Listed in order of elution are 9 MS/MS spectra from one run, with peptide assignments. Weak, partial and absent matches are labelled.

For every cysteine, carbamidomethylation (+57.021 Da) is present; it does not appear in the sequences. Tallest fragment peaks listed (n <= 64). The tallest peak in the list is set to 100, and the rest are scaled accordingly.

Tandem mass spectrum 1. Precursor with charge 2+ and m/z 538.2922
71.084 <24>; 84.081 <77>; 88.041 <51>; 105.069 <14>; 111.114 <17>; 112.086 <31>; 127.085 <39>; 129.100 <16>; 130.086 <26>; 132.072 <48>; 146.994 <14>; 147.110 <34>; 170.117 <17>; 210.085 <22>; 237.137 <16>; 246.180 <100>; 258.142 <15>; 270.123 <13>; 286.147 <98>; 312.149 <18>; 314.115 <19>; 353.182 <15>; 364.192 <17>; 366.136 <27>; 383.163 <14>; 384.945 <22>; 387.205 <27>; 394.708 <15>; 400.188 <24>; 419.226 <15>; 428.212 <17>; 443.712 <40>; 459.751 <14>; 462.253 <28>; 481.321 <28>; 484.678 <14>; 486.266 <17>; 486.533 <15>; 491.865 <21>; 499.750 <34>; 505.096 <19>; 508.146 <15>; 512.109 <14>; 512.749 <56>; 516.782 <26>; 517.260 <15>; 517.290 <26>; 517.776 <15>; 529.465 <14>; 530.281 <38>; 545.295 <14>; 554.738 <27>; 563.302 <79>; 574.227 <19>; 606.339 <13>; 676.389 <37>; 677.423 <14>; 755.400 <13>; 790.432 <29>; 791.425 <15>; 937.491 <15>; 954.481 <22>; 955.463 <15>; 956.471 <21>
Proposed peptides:
1. NK(carb)NITTDVK | 90%
Mods: carbamylation on K2 | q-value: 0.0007
Peak labels: y1 = 147.110, y2 = 246.180, y4 = 462.253, y5 = 563.302, y6 = 676.389, y7 = 790.432, b2 = 286.147, b3 = 400.188, y1-NH3 = 130.086, y5-H2O = 545.295, y7-NH3++ = 387.205, b3-NH3 = 383.163, imm K-NH3 = 84.081

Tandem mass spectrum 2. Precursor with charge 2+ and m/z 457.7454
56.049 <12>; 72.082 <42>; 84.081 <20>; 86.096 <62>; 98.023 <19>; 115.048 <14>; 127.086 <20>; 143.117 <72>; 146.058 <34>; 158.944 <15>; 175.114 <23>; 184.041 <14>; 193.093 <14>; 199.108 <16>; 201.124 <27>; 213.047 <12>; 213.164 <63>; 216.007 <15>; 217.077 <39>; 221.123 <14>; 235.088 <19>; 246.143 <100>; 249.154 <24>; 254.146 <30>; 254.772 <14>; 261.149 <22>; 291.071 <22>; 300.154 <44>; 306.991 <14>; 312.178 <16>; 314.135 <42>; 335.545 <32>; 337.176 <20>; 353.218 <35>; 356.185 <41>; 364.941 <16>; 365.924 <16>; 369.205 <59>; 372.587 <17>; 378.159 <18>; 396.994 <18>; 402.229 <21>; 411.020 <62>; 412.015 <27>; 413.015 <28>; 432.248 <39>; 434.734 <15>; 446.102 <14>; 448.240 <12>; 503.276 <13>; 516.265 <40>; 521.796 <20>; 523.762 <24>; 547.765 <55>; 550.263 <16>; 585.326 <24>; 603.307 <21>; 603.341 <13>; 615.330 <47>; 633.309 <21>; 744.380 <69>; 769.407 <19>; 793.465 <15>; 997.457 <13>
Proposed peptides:
1. AVT(fo)VFGHR | 55%
2. (fo)-AVTVFGHR | 35%
Peak labels for the leading candidate: y2 = 312.178, y3 = 369.205, y4 = 516.265, y5 = 615.330, y6 = 744.380, b3 = 300.154, b6 = 603.307, a2 = 143.117, imm V = 72.082

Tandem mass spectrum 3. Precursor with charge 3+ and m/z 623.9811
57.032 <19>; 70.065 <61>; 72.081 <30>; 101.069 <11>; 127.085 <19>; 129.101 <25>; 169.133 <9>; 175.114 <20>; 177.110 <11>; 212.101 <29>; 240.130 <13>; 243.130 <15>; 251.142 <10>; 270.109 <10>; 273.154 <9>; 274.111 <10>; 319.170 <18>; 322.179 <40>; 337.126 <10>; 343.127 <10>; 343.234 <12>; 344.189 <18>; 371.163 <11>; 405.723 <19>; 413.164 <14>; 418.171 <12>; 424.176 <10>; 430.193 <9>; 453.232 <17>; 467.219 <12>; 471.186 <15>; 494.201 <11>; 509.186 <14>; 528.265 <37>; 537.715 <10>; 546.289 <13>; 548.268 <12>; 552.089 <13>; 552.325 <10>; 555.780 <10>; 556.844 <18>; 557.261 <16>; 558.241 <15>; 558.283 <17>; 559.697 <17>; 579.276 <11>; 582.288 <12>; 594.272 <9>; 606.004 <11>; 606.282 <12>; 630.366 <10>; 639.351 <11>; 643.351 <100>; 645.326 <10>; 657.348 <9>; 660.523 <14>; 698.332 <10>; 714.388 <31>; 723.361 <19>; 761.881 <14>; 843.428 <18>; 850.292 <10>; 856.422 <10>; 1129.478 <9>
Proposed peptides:
1. TK(carb)AVDVTGPDEAPVQGSR | 80%
2. (carb)-TKAVDVTGPDEAPVQGSR | 10%
Peak labels for the leading candidate: y3 = 319.170, y5 = 546.289, y6 = 643.351, y6++ = 322.179, y7 = 714.388, y8 = 843.428, y10++ = 528.265, b2 = 273.154, b3 = 344.189, b5 = 558.283, b6 = 657.348, b6-H2O = 639.351, GPD internal = 270.109, PDEA internal = 413.164, imm P = 70.065, imm V = 72.081, imm Q = 101.069

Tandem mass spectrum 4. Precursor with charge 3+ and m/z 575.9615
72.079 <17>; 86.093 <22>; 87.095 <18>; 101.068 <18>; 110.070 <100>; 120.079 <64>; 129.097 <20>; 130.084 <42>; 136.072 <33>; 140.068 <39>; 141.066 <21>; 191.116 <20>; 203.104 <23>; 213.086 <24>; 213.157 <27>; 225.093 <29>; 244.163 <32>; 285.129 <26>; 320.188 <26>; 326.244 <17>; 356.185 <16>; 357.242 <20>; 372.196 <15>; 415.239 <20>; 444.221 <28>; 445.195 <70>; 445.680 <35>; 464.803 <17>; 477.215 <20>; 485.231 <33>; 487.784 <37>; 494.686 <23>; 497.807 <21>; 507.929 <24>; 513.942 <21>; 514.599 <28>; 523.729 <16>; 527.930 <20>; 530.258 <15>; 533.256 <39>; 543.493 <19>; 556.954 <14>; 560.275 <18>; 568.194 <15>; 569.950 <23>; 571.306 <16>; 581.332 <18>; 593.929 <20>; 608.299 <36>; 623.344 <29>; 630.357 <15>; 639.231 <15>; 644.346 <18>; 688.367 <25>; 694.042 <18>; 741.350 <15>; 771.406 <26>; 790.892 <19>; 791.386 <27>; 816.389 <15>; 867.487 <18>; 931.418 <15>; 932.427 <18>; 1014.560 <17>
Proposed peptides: no reliable match

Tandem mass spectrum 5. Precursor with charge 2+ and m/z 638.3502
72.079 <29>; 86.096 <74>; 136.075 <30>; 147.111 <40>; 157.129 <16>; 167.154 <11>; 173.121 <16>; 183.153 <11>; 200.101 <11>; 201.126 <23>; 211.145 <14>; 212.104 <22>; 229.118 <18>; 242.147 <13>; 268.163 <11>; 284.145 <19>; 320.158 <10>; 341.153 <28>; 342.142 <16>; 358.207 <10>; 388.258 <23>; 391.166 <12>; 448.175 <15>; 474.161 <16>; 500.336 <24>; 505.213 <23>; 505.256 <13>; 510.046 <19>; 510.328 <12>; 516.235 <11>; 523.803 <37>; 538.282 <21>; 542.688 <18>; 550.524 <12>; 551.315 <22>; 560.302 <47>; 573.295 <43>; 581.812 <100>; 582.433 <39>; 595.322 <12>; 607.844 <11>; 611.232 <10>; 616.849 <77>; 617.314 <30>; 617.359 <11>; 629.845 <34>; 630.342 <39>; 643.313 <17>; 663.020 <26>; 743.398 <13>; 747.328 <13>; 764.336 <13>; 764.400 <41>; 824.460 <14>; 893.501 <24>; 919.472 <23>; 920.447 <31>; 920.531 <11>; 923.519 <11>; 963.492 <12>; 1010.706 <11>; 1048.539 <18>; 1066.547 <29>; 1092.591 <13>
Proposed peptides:
1. IPGDALK(carb)DLYK | 50%
2. none of these | 50%
Peak labels: y1 = 147.111, y4 = 538.282, y7 = 893.501, b2 = 211.145, b3 = 268.163, y10-NH3++ = 573.295, imm L/I = 86.096, imm Y = 136.075

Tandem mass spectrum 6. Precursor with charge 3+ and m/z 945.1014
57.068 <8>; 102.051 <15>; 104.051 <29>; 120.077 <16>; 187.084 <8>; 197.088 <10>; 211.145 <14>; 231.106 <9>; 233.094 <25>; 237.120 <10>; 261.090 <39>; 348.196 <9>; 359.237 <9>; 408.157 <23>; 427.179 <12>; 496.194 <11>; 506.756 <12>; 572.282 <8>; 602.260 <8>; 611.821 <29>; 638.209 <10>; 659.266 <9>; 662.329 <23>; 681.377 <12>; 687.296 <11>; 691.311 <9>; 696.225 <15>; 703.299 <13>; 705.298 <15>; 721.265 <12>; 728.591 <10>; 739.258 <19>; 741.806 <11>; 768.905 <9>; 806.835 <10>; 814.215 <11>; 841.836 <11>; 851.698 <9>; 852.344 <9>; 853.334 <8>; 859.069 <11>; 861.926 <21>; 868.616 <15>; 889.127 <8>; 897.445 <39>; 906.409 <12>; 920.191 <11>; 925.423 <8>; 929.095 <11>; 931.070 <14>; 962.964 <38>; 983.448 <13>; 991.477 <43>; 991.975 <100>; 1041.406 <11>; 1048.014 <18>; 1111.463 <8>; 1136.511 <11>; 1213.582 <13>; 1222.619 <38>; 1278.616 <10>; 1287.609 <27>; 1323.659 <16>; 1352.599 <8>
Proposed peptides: none found

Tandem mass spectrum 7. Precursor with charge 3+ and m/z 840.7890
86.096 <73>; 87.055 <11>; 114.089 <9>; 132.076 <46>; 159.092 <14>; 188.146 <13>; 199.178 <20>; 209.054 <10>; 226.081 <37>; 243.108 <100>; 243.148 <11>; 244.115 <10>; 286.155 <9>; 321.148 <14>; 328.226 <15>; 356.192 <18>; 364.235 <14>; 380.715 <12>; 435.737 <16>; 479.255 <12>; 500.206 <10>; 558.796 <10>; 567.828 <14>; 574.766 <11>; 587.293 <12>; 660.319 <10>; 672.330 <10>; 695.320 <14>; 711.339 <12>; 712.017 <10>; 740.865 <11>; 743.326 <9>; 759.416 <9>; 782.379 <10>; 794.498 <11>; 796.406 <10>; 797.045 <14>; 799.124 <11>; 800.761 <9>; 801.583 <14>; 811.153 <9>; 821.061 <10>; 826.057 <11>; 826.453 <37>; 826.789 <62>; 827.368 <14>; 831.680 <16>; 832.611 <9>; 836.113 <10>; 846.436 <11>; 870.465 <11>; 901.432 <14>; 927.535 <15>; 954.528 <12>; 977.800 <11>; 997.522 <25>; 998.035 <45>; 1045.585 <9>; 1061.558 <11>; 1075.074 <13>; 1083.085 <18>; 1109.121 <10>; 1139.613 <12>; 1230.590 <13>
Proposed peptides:
1. NQLK(carb)SSLLLHIDGTSPIAEDIGR | 40%
2. none of these | 60%
Peak labels: y6 = 660.319, y8 = 870.465, y8++ = 435.737, y9++ = 479.255, y12 = 1230.590, y14++ = 740.865, y19++ = 997.522, y20++ = 1083.085, y21++ = 1139.613, b2 = 243.108, b3 = 356.192, b8 = 927.535, b2-NH3 = 226.081, a1 = 87.055, LLH internal = 364.235, imm L/I = 86.096

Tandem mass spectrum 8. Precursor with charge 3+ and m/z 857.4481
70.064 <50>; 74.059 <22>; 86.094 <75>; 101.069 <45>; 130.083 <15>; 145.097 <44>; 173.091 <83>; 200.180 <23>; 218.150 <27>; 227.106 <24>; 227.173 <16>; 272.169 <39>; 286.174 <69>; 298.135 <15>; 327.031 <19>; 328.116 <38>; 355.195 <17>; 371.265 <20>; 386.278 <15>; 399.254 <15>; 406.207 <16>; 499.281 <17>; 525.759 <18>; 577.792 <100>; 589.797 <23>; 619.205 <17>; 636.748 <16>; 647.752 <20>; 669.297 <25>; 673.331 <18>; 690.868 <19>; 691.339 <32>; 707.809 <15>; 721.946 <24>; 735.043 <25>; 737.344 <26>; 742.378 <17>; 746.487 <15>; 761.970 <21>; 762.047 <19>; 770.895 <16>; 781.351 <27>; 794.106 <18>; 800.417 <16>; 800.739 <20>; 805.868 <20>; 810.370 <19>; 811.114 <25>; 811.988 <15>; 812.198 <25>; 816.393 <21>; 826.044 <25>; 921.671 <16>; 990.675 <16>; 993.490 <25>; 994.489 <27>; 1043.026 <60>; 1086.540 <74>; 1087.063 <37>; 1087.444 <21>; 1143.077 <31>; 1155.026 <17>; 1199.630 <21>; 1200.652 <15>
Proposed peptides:
1. TALIKDM(ox)FTSDLEIARFEGAAVR | 40%
2. none of these | 60%
Peak labels: y19++ = 1086.540, y20++ = 1143.077, y21++ = 1199.630, b2 = 173.091, b3 = 286.174, b4 = 399.254, y11-H2O = 1200.652, a1 = 74.059, a2 = 145.097, a4 = 371.265, imm L/I = 86.094

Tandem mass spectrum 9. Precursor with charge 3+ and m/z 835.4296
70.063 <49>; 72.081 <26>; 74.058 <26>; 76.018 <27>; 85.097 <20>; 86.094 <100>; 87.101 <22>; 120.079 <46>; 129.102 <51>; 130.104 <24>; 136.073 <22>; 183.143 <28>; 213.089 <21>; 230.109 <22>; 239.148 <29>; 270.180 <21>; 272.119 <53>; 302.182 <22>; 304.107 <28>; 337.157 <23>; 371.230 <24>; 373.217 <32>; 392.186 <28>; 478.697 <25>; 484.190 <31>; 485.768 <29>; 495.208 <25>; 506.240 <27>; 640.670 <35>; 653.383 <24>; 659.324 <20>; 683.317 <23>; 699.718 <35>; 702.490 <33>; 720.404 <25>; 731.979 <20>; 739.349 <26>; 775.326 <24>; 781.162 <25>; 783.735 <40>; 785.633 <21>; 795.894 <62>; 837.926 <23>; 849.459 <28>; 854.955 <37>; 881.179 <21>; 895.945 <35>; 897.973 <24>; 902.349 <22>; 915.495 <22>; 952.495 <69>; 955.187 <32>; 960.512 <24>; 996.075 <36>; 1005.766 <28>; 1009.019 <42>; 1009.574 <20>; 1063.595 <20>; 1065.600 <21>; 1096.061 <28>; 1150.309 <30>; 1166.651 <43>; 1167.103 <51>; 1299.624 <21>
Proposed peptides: none found

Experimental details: The sample is from Morus alba. Conditions of this sample: material: suspension culture cells; extract: total protein, phenol extraction, tryptic digest. The peptides come from proteins digested with trypsin. Acquisition details: instrument 6550 iFunnel Q-TOF LC/MS, fragmentation CID.